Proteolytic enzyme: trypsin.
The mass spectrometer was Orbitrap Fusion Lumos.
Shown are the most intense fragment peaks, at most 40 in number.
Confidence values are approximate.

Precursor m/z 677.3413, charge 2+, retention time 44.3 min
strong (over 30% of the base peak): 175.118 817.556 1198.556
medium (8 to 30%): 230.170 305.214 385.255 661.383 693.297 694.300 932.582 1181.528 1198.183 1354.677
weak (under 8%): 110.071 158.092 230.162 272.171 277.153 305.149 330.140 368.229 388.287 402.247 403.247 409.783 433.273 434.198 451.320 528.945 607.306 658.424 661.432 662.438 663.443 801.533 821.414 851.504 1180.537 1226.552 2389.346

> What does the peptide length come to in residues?
9 amino acid residues.

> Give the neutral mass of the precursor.
M = (m/z − 1.00728) × 2 = 1352.668 Da.

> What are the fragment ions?
158.092 (y1-NH3), 175.118 (y1), 305.214 (intact tag), 330.140 (y3-NH3), 433.273 (b1), 434.198 (y4), 661.383 (b3), 693.297 (y6), 821.414 (b4)

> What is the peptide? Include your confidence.
(tmtpro)-QLDC(cam)VSGDR
Posterior probability: 0.99